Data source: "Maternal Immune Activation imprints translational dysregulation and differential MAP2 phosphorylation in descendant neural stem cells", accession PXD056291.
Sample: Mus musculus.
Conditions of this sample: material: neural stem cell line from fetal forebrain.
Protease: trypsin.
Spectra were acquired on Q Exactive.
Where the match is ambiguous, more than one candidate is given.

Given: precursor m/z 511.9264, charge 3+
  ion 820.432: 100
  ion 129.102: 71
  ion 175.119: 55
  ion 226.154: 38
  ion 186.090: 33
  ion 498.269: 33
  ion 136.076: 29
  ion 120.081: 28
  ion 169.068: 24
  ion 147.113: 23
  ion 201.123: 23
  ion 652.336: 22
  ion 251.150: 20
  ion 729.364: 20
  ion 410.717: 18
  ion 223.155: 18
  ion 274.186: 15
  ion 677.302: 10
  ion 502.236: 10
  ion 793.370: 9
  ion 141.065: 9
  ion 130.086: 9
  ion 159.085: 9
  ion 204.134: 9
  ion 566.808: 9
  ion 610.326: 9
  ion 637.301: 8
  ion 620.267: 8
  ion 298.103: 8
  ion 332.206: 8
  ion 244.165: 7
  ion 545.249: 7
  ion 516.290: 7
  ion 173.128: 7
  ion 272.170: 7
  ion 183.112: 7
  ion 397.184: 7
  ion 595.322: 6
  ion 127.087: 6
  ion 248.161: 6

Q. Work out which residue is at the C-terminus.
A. It is arginine (R).

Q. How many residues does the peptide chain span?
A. The peptide is 15 residues long.

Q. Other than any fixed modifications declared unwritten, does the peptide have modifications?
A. Nope.

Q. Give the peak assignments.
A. y1 = 175.119 | y4 = 498.269 | y5 = 595.322 | y6 = 652.336 | y8 = 820.432 | y8^2 = 410.717 | y11^2 = 566.808 | y12^2 = 610.326 | b2 = 186.090 | b3-NH3 = 298.103 | internal PK = 226.154

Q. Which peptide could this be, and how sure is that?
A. {"ANESSPKPAGPPPER": "near certain"}

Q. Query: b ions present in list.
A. b2.